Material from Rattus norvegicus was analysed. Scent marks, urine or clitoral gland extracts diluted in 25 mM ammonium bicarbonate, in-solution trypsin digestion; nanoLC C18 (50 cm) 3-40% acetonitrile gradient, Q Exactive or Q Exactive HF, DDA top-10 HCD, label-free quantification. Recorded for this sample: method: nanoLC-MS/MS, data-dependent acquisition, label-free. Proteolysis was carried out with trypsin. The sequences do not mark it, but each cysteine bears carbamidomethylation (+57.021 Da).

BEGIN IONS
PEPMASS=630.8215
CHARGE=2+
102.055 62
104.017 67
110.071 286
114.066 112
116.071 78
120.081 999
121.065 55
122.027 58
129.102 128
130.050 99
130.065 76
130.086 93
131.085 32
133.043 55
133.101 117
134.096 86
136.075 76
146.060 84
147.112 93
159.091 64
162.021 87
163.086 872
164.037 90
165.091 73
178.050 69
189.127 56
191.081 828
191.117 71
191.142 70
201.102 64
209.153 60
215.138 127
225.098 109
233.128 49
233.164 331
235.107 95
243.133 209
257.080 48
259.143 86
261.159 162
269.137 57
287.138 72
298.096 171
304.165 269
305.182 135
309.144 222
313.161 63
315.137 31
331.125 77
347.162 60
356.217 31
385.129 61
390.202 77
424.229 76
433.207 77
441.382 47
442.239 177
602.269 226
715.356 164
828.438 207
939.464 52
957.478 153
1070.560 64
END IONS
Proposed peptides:
1) [+43.0058]-FLELLCHSAK, 85%
2) none of these, 15%
Modifications: carbamylation on the N-terminus
Theoretical neutral mass: 1259.6332 Da
Precursor mass error: -3.8 ppm
Observed mass: 1259.628 Da
Order taken from the database: S8-A9
Annotation: 147.11 [y1]; 305.18 [y3]; 442.24 [y4]; 602.27 [y5]; 715.36 [y6]; 828.44 [y7]; 957.48 [y8]; 1070.56 [y9]; 191.08 [b1]; 304.17 [b2]; 433.21 [b3]; 129.10 [y1-18]; 130.09 [y1-17]; 424.23 [y4-18]; 939.46 [y8-18]; 163.09 [a1]; 215.14 [LE-28 internal]; 225.10 [HS internal]; 243.13 [LE internal]; 298.10 [CH internal]; 356.22 [LEL internal]; 385.13 [CHS internal]; 102.06 [E immonium]; 110.07 [H immonium]; 120.08 [F immonium]; 133.04 [C(cam) immonium]